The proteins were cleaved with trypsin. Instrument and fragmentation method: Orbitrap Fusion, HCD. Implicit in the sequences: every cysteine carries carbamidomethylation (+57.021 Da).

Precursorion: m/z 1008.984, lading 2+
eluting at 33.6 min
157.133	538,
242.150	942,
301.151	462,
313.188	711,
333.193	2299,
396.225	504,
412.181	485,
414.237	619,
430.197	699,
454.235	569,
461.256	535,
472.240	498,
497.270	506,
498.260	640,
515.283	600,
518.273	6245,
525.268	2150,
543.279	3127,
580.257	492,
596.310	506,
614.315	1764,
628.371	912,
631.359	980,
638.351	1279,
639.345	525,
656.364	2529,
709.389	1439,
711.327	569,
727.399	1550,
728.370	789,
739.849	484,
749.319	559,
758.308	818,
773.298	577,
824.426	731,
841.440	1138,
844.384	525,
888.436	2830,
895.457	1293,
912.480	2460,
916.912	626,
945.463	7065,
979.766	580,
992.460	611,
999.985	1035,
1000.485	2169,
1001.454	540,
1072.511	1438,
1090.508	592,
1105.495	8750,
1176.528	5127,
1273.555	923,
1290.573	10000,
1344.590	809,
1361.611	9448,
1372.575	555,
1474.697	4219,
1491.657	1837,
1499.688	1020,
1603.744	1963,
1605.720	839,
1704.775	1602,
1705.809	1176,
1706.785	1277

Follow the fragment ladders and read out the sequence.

The precursor has m/z 1008.984 and charge 2+, which gives a neutral mass of 2015.953 Da.

Series: y; read from: C-terminus; start: water plus a proton (19.018):
y2 333.193: +314.175 = perhaps K + W (order unknown)
y3 461.256: +128.063 = Q
y4 518.273: +57.017 = G
y5 631.359: +113.086 = L/I
y7 888.436: +257.077 = perhaps C(+57.02) + P (order unknown)
y8 945.463: +57.027 = G
y9 1105.495: +160.032 = C(+57.02)
y10 1176.528: +71.033 = A
y11 1290.573: +114.045 = N
y12 1361.611: +71.038 = A
y13 1474.697: +113.086 = L/I
y14 1603.744: +129.047 = E
y15 1704.775: +101.031 = T
The whole peptide (MH+) lies 312.19 above the last y ion, matching possibly R + R

b series, read from the N-terminus, beginning at a proton (1.007):
b? 242.150: +241.143 = perhaps L/I + Q (order unknown)
b? 313.188: +71.038 = A
b? 414.237: +101.049 = T
b? 543.279: +129.042 = E
b? 656.364: +113.085 = L/I
b? 727.399: +71.035 = A
b? 841.440: +114.041 = N
b? 912.480: +71.040 = A
b? 1072.511: +160.031 = C(+57.02)
b? 1499.688: +427.177 = an unread stretch

Together the steps give [gap 241.143]ATELANACG[gap 257.077]LGQ[gap 314.175], with each open stretch written as its mass. L is written for L/I.

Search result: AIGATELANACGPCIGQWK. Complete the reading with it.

AIG accounts for the 241.143 gap (calc. 241.143).
PC(cam) accounts for the 257.077 gap (calc. 257.083).
WK accounts for the 314.175 gap (calc. 314.174).
Peptide mass: 2015.956 Da (calculated).

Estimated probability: 99%
Explained peaks: 157.13 is a2, 242.15 is b3, 313.19 is b4, 333.19 is y2, 396.23 is b5-H2O, 414.24 is b5, 461.26 is y3, 515.28 is a6, 518.27 is y4, 525.27 is b6-H2O, 543.28 is b6, 580.26 is y10-NH3²⁺, 628.37 is a7, 631.36 is y5, 638.35 is b7-H2O, 656.36 is b7, 709.39 is b8-H2O, 727.40 is b8, 824.43 is b9-NH3, 841.44 is b9, 844.38 is y15-NH3²⁺, 888.44 is y7, 895.46 is b10-NH3, 912.48 is b10, 916.91 is y17²⁺, 945.46 is y8, 999.99 is precursor-H2O²⁺, 1000.49 is precursor-NH3²⁺, 1072.51 is b11, 1105.50 is y9, 1176.53 is y10, 1273.56 is y11-NH3, 1290.57 is y11, 1344.59 is y12-NH3, 1361.61 is y12, 1474.70 is y13, 1499.69 is b15, 1603.74 is y14, 1704.78 is y15